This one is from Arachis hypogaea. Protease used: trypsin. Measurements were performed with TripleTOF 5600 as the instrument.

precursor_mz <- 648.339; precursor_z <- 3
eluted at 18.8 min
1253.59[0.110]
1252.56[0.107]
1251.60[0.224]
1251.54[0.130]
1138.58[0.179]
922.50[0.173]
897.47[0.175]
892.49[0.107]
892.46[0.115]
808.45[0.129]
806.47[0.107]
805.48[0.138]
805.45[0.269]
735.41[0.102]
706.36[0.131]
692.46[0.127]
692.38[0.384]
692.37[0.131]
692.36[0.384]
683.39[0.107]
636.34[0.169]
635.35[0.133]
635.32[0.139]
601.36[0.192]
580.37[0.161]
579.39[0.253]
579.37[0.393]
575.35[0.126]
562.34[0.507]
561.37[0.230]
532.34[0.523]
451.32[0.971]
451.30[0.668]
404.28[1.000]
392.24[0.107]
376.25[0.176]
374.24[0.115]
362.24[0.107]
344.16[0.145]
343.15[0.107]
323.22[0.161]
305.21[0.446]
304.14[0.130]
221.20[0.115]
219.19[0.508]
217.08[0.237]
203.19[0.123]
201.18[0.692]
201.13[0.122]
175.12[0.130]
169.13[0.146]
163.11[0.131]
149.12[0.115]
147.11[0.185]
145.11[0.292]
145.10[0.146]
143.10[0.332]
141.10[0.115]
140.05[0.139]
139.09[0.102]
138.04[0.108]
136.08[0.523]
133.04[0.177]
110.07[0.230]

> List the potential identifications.
(itraq8)-VQC(cam)LSEDDLQK(itraq8) (high, 99%)

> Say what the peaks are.
451.32: y1
579.37: y2
692.46: y3
922.50: y5
1138.58: y7
706.36: y9 2+
404.28: b1
532.34: b2
692.37: b3
805.45: b4
892.49: b5
1251.60: b8
561.37: y2-H2O
562.34: y2-NH3
305.21: tag ion

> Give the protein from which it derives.
Lipocalin/cytosolic fatty-acid binding domain-containing protein (Ahy_A07g031359, A0A445C3N6), residues 193 to 203.

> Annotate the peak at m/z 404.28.
What appears at m/z 404.28 is b1, namely the first residue (V), charge 1+.

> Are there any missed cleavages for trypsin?
Zero.